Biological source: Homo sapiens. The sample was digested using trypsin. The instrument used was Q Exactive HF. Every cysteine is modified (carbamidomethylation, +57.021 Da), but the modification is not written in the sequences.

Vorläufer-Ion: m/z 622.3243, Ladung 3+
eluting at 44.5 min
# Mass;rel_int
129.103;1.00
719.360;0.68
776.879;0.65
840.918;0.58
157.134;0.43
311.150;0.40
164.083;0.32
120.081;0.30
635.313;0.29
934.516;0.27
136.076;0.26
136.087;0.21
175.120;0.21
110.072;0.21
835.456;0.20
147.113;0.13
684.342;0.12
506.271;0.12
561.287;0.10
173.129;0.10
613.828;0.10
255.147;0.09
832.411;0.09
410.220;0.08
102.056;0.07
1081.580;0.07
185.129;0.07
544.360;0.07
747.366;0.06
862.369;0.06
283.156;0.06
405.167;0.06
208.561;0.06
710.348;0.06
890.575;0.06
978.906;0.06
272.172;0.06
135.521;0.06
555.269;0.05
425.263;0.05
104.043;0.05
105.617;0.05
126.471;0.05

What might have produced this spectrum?
ALKDERFQLEEFSPR
Probability: 0.99

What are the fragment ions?
ion	m/z
y1	175.120
y2	272.172
y4	506.271
y5	635.313
y11^2	719.360
y12^2	776.879
y13^2	840.918
b2	185.129
y2-NH3	255.147
y11-H2O^2	710.348
y13-NH3^2	832.411
a2	157.134
immonium E	102.056
immonium F	120.081

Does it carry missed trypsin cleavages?
2 missed: after K3 and R6.

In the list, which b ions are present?
b2.

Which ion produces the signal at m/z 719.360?
For m/z 719.360, the assignment is y11^2: the last 11 residues (ERFQLEEFSPR), charge 2+.